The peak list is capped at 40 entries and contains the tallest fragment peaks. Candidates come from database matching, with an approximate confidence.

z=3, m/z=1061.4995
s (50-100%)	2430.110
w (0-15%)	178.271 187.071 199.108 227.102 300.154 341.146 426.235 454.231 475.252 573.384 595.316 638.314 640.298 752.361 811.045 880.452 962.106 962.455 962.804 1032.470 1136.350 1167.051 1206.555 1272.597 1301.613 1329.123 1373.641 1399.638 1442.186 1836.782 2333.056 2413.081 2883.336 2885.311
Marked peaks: b2 at 187.071; int. PE-CO at 199.108; int. PE at 227.102; b3 at 300.154; int. PEN at 341.146; int. IPEN at 454.231; y4 at 475.252; y5 at 638.314; b6 at 640.298; y6 at 752.361; y7 at 880.452; y21-H2O++ at 1206.555; y23++ at 1329.123; y11 at 1373.641; y25++ at 1442.186; y20 at 2333.056; y21 at 2430.110; y25 at 2883.336
Interpretation: DAIPENLPPLTADFAEDKDVC(triox)KNYQEAK
Confidence: 35%
Precursor neutral mass: 3181.477 Da

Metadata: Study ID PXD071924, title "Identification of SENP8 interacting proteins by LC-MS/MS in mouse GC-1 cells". The sample was sourced from Mus musculus. Experimental condition: strain: GC-1 spermatogonial cell line; material: cell lysate; extract: anti-Flag immunoprecipitation, in-gel digest. Digest: trypsin. The peptides were measured on Orbitrap Fusion Lumos. Processing: isotope clusters collapsed and converted to charge 1; other peaks left as measured.